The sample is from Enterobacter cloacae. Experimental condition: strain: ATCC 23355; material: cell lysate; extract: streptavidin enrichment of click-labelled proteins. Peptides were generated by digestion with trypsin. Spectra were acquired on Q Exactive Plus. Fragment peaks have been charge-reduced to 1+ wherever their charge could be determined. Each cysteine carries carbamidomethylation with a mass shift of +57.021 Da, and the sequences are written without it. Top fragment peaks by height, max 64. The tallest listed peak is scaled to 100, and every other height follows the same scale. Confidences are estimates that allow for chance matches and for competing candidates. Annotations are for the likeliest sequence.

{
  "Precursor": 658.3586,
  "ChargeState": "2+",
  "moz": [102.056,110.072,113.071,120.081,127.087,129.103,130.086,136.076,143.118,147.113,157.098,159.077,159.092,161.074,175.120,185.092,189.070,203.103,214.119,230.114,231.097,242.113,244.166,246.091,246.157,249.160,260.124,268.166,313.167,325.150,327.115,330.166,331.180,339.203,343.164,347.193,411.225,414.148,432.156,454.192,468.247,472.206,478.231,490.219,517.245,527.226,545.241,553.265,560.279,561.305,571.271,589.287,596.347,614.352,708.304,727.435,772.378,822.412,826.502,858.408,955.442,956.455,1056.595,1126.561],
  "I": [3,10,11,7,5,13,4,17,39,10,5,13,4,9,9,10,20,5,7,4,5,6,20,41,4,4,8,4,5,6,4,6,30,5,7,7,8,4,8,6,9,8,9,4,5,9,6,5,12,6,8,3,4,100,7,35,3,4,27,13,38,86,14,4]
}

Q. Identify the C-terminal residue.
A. K, that is, lysine.

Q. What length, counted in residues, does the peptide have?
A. 13 residues in total.

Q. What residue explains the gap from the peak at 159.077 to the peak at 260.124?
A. Taking the difference yields 101.047, in agreement with threonine (T), residue mass 101.048.

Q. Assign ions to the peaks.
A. imm E at 102.06 | y1-H2O at 129.10 | y1-NH3 at 130.09 | y1 at 147.11 | b2 at 159.08 | b3-H2O at 242.11 | b3 at 260.12 | int. IPG at 268.17 | y3-NH3 at 330.17 | int. PGLA at 339.20 | b4-H2O at 343.16 | y3 at 347.19 | int. PGLAE at 468.25 | b5-H2O at 472.21 | b5 at 490.22 | b6-H2O at 571.27 | b6 at 589.29 | y6-H2O at 596.35 | y6 at 614.35 | y7 at 727.44 | y8 at 826.50 | y10 at 1056.60

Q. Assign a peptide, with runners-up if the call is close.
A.
1) TGTTEVIPGLAEK - 99%

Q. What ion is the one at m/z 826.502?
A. It is y8 at m/z 826.502: the last 8 residues (VIPGLAEK), charge 1+.

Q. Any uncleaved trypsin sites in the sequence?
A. Missed cleavages: none.

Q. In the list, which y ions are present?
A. y1, y3, y6, y7, y8 and y10.